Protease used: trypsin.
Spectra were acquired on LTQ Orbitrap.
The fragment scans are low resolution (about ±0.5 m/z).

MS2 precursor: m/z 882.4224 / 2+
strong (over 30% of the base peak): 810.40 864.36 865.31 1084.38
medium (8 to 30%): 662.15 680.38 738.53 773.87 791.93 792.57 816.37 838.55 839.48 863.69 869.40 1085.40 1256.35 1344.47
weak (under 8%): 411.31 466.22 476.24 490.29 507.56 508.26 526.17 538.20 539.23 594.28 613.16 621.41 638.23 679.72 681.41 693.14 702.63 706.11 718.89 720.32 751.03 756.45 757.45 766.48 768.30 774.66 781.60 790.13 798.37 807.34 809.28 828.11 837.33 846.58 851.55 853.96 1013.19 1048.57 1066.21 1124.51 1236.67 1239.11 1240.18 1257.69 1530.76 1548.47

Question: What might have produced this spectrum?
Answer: SQASK(+6)PTYGSAPYWTN
Certainty: 0.99

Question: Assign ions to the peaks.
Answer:
1084.38: b11
680.38: y5
869.40: b8
838.55: y15(2+) or y7
1344.47: b13
662.15: y5-H2O
816.37: b15(2+)
1256.35: y11
1085.40: b11 iso1
706.11: b7
751.03: y6
1013.19: b10
1548.47: y14
490.29: b5-H2O
508.26: b5
681.41: y5 iso1

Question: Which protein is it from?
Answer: Ubiquitin-associated protein 2 (Ubap2, Q91VX2), residues 1117 to 1132.

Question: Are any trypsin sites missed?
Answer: None present.

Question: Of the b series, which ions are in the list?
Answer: b5, b7, b8, b10, b11, b13 and b15.